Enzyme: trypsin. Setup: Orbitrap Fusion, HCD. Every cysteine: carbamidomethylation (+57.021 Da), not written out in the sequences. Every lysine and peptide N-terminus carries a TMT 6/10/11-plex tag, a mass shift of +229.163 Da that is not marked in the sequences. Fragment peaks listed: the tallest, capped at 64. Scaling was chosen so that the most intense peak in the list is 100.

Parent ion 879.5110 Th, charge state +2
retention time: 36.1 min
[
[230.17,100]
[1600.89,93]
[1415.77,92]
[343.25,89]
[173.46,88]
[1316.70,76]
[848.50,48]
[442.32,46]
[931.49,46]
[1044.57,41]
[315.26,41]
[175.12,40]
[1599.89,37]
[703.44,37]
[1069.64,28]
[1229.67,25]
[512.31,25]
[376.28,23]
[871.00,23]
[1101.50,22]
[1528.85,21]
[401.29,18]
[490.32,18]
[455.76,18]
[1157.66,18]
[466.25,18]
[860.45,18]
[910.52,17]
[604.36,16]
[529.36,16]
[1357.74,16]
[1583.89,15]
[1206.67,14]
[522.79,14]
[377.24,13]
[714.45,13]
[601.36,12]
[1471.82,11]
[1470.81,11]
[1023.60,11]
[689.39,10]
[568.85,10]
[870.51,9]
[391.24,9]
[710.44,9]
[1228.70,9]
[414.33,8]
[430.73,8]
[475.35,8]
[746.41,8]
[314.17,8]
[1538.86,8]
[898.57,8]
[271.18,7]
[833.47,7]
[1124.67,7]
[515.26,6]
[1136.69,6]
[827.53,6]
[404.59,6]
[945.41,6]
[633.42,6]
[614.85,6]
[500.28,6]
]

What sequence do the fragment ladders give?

Precursor m/z 879.5110, charge 2+, neutral mass 1757.007 Da.

With water plus a proton (19.018) as the starting point, the y ladder from the C-terminus reads:
y1 175.12: +156.10 = R
y3 401.29: +226.17 = perhaps L/I + L/I
y5 601.36: +200.07 = a gap (could be A + E, in either order)
y6 714.45: +113.09 = L/I
y7 827.53: +113.08 = L/I
y8 898.57: +71.04 = A
y10 1069.64: +171.07 = a gap (could be G + N, in either order)
y11 1229.67: +160.03 = C(+57.02)
y12 1316.70: +87.03 = S
y13 1415.77: +99.07 = V
The whole peptide (MH+) lies 342.24 above the last y ion, matching L/I with the terminal +229.16

b fragments, read from the N-terminus, starting with one proton (1.007):
b1 343.25: +342.24 = L/I with the terminal +229.16
b2 442.32: +99.07 = V
b3 529.36: +87.04 = S
b4 689.39: +160.03 = C(+57.02)
b5 746.41: +57.02 = G
b6 860.45: +114.04 = N
b7 931.49: +71.04 = A
b8 1044.57: +113.08 = L/I
b9 1157.66: +113.09 = L/I
b10 1228.70: +71.04 = A
b11 1357.74: +129.04 = E
b12 1470.81: +113.07 = L/I
b13 1583.89: +113.08 = L/I
Whole peptide (MH+, less water) minus the last b ion: 156.11 = R

The spectrum is assigned to IVSCGNAIIAELLR, calculated mass 1757.007 Da. Telling L from I takes more than these masses.

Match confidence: very high, 99%
Fragment assignments:
230.17 tag ion
1415.77 y13
343.25 b1
1316.70 y12
442.32 b2
931.49 b7
1044.57 b8
315.26 a1
175.12 y1
1069.64 y10
1229.67 y11
871.00 precursor-NH3^2
401.29 y3
1157.66 b9
860.45 b6
529.36 b3
1357.74 b11
1583.89 b13
714.45 y6
601.36 y5
1471.82 b12+i
1470.81 b12
689.39 b4
870.51 precursor-H2O^2
1228.70 b10
414.33 a2
746.41 b5
314.17 internal-IAE
898.57 y8
271.18 y2-NH3
827.53 y7